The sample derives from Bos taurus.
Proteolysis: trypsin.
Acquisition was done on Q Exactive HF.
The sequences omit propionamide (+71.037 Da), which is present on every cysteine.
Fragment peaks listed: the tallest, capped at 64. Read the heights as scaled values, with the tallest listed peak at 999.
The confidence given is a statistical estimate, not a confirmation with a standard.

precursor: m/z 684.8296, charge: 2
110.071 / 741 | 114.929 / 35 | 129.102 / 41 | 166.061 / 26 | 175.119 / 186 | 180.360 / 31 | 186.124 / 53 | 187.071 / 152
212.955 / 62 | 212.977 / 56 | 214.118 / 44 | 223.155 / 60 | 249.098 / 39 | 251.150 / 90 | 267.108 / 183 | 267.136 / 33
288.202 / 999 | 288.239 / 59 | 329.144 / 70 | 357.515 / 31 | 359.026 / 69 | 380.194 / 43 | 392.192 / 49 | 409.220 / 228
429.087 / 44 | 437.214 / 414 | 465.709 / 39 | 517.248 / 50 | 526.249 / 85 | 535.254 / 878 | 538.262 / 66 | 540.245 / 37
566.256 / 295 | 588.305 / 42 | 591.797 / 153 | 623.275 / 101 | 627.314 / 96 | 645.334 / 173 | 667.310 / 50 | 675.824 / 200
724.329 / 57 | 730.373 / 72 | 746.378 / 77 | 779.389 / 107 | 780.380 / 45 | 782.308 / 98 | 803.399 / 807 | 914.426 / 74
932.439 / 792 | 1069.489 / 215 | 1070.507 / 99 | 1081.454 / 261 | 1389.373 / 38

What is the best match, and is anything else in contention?
DALHEGTGGQDLR
P(correct): 99%

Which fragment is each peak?
110.07 Imm-H | 175.12 y1 | 187.07 b2 | 223.16 LH-CO internal | 249.10 HE-H2O internal | 251.15 LH internal | 267.11 HE internal | 288.20 y2 | 380.19 LHE internal | 409.22 a4 | 437.21 b4 | 526.25 y10-H2O++ | 535.25 y10++ | 538.26 a5 | 566.26 b5 | 588.31 y5 | 591.80 y11++ | 623.28 b6 | 627.31 y12++ | 645.33 y6 | 675.82 parent-H2O++ | 724.33 b7 | 746.38 y7 | 803.40 y8 | 914.43 y9-H2O | 932.44 y9 | 1081.45 b11

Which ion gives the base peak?
The identity of the m/z 288.202 peak is y2: the last 2 residues (LR), charge 1+.

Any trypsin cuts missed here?
None.

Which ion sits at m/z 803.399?
m/z 803.399: y8, the last 8 residues (GTGGQDLR), charge 1+.

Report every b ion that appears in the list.
b2, b4, b5, b6, b7 and b11.